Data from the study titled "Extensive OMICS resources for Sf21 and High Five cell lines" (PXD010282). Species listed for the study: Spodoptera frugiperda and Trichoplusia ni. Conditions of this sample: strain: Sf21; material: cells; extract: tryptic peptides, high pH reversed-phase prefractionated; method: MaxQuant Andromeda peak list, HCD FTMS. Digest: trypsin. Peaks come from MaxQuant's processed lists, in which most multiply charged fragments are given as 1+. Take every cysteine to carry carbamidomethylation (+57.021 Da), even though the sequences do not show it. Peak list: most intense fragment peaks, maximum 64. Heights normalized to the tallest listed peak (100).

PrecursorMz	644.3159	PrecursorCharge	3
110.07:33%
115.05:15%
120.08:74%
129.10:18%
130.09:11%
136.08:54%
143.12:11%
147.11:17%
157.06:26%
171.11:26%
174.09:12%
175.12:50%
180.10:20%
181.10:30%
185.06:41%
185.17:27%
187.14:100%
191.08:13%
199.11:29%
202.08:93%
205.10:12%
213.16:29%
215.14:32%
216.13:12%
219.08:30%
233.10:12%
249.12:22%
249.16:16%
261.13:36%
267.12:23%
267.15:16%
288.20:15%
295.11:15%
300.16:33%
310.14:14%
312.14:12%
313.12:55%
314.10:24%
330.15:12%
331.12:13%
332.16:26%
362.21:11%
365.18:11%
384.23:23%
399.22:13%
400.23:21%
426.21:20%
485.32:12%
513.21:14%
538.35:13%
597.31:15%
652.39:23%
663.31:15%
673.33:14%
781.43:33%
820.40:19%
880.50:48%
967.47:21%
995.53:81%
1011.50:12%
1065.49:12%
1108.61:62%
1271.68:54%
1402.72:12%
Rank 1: SNEPTMYLDVENHILR - 0.99
Modifications: none; Monoisotopic mass: 1929.9255 Da; Share of listed intensity explained: 40%; Bonds covered: 12 of 15; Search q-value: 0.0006; Precursor neutral mass: 1929.926 Da
Assigned peaks: 110.07 [imm H]; 136.08 [imm Y]; 174.09 [a2]; 175.12 [y1]; 185.06 [b2-NH3]; 202.08 [b2]; 288.20 [y2]; 312.14 [int. PTM-H2O]; 314.10 [b3-NH3]; 330.15 [int. PTM]; 331.12 [b3]; 538.35 [y4]; 652.39 [y5]; 781.43 [y6]; 880.50 [y7]; 995.53 [y8]; 1108.61 [y9]; 1271.68 [y10]; 1402.72 [y11]